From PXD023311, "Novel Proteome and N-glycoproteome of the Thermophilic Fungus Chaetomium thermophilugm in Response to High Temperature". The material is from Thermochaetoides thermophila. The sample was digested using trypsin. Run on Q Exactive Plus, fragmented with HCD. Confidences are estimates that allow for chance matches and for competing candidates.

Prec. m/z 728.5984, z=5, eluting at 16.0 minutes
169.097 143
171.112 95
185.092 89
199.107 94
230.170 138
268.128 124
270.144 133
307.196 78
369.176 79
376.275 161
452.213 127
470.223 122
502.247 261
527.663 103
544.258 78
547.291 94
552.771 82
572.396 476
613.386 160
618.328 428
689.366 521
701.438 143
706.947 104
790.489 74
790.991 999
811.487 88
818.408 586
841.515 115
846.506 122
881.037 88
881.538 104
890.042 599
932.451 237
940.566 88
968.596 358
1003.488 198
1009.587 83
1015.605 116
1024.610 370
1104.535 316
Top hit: [TMT6plex]-ESTAAENATPSTTTPATPTPASK[TMT6plex]PAVEPVK[TMT6plex], 99%
Chemical formula: C150[13C]12H267N36[15N]3O54; Share of listed intensity explained: 85%; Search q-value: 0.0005; Neutral mass: 3637.956 Da; Order taken from the database: E1-T3, P10-T14, P15-A16, P20-A21, S22-K23, P24-V26, P28-V29
Assigned peaks:
y1 376.275
y3 572.396
y4 701.438
y7 968.596
y9++ 706.947
y11++ 790.991
y11+++ 527.663
y12++ 841.515
y13++ 890.042
y14++ 940.566
y16++ 1024.610
b3 547.291
b4 618.328
b5 689.366
b6 818.408
b7 932.451
b8 1003.488
b9 1104.535
y13-H2O++ 881.037
y16-H2O++ 1015.605
int. PA 169.097
int. AV 171.112
int. PS 185.092
int. TP 199.107
int. ATP 270.144
int. PASK[TMT6plex] 613.386
int. PTPASK[TMT6plex] 811.487
whole tag 230.170
y13-H2O++ isotope 881.538